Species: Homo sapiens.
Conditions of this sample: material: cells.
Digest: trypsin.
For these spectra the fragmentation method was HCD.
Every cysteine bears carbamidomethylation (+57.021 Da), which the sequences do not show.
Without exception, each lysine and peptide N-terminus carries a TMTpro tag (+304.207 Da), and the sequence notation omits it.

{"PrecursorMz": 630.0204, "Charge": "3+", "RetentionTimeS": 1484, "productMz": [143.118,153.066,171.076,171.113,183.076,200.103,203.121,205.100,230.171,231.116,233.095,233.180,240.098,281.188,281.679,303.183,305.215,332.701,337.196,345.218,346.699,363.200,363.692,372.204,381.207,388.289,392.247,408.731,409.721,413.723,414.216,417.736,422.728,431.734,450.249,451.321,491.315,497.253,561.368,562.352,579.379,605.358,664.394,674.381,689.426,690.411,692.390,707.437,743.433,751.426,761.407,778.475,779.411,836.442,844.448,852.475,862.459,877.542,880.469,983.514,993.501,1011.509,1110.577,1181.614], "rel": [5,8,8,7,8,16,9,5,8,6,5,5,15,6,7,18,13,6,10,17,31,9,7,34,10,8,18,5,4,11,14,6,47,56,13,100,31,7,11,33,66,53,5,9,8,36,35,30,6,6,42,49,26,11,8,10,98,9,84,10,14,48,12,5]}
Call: SVNSSTMVAQQK
Match confidence: 99%
PTMs: only the fixed ones
Chemical formula: C67[13C]14H140N18[15N]4O26S
Calculated mass: 1887.0381 Da
Mass error: +0.7 ppm
Share of listed intensity explained: 67%
Source protein: Septin-7 (SEPTIN7, Q16181)
Species: Homo sapiens
Order taken from the database: S5-T6
Fragment assignments: 143.118 is internal VA-28, 171.113 is internal VA, 200.103 is internal AQ, 203.121 is internal MV-28, 205.100 is internal TM-28, 231.116 is internal MV, 233.095 is internal TM, 281.679 is y2-17^2+, 305.215 is tag ion, 392.247 is b1, 451.321 is y1, 491.315 is b2, 561.368 is y2-18, 562.352 is y2-17, 579.379 is y2, 605.358 is b3, 664.394 is a4, 674.381 is b4-18, 689.426 is y3-18, 690.411 is y3-17, 692.390 is b4, 707.437 is y3, 761.407 is b5-18, 778.475 is y4, 852.475 is a6, 862.459 is b6-18, 877.542 is y5, 880.469 is b6, 983.514 is a7, 993.501 is b7-18, 1011.509 is b7, 1110.577 is b8, 1181.614 is b9